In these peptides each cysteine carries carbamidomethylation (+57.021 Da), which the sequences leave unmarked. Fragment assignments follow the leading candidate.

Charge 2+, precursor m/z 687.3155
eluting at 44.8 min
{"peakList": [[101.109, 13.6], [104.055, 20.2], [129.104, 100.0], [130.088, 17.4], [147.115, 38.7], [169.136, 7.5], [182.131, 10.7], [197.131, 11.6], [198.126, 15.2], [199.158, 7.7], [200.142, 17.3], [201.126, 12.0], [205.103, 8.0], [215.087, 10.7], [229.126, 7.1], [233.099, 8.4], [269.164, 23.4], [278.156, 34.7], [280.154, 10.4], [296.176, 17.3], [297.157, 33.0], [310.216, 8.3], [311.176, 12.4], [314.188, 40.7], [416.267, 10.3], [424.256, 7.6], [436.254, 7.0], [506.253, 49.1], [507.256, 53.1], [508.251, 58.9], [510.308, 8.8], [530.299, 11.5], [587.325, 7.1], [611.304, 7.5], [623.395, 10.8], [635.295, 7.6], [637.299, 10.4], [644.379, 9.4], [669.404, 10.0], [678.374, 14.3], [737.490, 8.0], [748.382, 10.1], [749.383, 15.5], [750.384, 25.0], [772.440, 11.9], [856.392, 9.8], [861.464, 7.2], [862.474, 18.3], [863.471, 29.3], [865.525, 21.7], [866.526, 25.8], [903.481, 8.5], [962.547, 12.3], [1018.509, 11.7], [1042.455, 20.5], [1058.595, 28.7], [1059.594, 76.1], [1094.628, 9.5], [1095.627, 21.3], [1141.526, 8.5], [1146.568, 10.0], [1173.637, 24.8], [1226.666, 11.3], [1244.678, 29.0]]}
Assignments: 611.304 y5 | 856.392 y7 | 1042.455 y9 | 1141.526 y10 | 233.099 b2 | 215.087 b2-H2O | 205.103 a2 | 104.055 M immonium
Proposed sequence: MTVGENMAMAYR
Confidence in the match: 0.90
Modified residues: none
Calculated mass: 1372.5938 Da
Mass error: +16.5 ppm
Cleavages seen: 4 of 11
Source protein: ABC transporter ATP-binding protein (RAK27_04430, A0AAW9JQN3)
Location: 103-114
Taxon: Carnobacterium maltaromaticum
Stretches of unproven order: M1-T2, G4-E5, N6-M7, A8-R12
Probably mixed in: KANPVILEPMMK (2+, m/z 685.89): 147.115 y1 | 200.142 b2 | 278.156 y2 | 314.188 b3 | 506.253 y4 | 510.308 b5 | 623.395 b6 | 635.295 y5 | 748.382 y6 | 861.464 y7 | 865.525 b8

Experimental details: Recorded for this sample: material: bacterial cells; medium: meat simulation medium; time: exponential growth phase. Cleaved with trypsin. The fragmentation method was HCD, and the measurements were made on Q Exactive HF-X.